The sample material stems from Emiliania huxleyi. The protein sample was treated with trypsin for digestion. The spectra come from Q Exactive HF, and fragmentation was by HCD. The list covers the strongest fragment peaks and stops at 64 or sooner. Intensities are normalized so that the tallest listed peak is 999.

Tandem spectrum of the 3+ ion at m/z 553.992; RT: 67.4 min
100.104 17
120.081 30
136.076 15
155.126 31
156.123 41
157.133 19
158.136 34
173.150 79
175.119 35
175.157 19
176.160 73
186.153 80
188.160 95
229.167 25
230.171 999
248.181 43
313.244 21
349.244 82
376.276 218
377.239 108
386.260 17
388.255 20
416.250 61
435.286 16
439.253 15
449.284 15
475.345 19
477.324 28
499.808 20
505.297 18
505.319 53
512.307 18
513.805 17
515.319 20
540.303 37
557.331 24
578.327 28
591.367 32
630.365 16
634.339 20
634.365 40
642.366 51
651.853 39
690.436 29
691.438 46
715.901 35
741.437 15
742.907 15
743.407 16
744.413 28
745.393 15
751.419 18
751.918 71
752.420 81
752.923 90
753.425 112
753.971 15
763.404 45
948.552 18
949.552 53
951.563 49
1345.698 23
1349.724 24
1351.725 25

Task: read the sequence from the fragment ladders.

The neutral mass of the precursor (m/z 553.992, 3+) is 1658.954 Da.

Here is the y series, read from the C-terminus and starting from water plus a proton (19.018):
y1 376.276: +357.258 = K(+229.16)
y2 505.319: +129.043 = E
y3 634.365: +129.046 = E
y4 763.404: +129.039 = E
From the last y ion to the whole peptide (MH+): 896.56 = unidentified residues

b series, read from the N-terminus, beginning at a proton (1.007):
b1 377.239: +376.232 = F with the terminal +229.16
b2 540.303: +163.064 = Y

From b 540.303, y 763.404 and the neutral mass: 357.26 = K(+229.16)

The matching sequence is [TMT6plex]-FYK[TMT6plex]EEEK[TMT6plex], which has a calculated mass of 1658.949 Da.

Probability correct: 99%
Matched peaks: 230.171: intact tag, 376.276: y1, 377.239: b1, 349.244: a1, 505.319: y2, 642.366: y6^2+, 763.404: y4, 634.365: y3, 540.303: b2, 120.081: imm(F), 578.327: b5^2+, 634.339: b6-NH3^2+, 512.307: a2, 505.297: b4-NH3^2+, 513.805: b4^2+, 136.076: imm(Y), 449.284: b3^2+, 745.393: y4-H2O